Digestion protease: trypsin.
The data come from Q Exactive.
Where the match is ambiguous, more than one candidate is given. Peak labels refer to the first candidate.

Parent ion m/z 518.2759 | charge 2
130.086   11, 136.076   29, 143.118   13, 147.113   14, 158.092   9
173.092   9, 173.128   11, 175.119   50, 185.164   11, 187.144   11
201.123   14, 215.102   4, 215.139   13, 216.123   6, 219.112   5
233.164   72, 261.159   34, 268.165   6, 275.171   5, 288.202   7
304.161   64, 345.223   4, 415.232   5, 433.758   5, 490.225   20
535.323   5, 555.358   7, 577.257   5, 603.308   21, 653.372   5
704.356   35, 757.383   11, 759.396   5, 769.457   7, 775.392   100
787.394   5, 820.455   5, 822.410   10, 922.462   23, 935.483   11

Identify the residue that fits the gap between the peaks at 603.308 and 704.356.
With a residue mass of 101.048, threonine (T) matches the gap of 101.048.

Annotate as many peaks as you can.
y1+ at 175.119 | y2+ at 304.161 | y4+ at 490.225 | y5+ at 603.308 | y6+ at 704.356 | y7+ at 775.392 | y8+ at 922.462 | b2+ at 261.159 | y1-NH3+ at 158.092 | y7-H2O+ at 757.383 | b4-H2O+ at 415.232 | a2+ at 233.164 | int. AT at 173.092 | int. TI-CO at 187.144 | int. TI at 215.139 | int. FA at 219.112

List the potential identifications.
LFATIADER
P(correct): 0.99